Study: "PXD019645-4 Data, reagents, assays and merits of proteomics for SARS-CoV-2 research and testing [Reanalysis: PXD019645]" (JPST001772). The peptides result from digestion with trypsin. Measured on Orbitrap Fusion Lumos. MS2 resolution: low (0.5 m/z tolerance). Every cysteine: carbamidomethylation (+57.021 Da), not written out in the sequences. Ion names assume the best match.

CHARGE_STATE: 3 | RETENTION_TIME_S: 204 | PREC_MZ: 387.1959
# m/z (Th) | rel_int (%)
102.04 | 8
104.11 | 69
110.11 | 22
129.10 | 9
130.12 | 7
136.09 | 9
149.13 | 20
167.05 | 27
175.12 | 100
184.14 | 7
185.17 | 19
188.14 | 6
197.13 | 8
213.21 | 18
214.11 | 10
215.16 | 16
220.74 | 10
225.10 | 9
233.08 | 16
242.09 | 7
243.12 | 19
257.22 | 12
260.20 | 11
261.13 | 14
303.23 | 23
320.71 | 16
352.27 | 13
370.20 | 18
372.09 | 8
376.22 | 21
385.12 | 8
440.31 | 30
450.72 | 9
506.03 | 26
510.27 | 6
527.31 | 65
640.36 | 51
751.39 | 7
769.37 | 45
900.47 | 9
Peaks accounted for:
y1 +R: 175.12
y2 +K: 303.23
y3 +H: 440.31
y3++: 220.74
y4 +S: 527.31
y5 +L: 640.36
y5++: 320.71
y6 +E: 769.37
y6++: 385.12
y6+++: 257.22
y7 +M: 900.47
y7++: 450.72
b2 +MQ: 260.20
y4-NH3: 510.27
y6-H2O: 751.39
y6-H2O++: 376.22
b2-H2O: 242.09
b2-NH3: 243.12
imm(M): 104.11
imm(H): 110.11
Putative peptide: MQMELSHKR
Estimated confidence: near certain
Runners-up: n/a
Modifications: none; Chemical formula: C47H82N16O14S2; Precursor error: +1.8 ppm; Observed mass: 1158.566 Da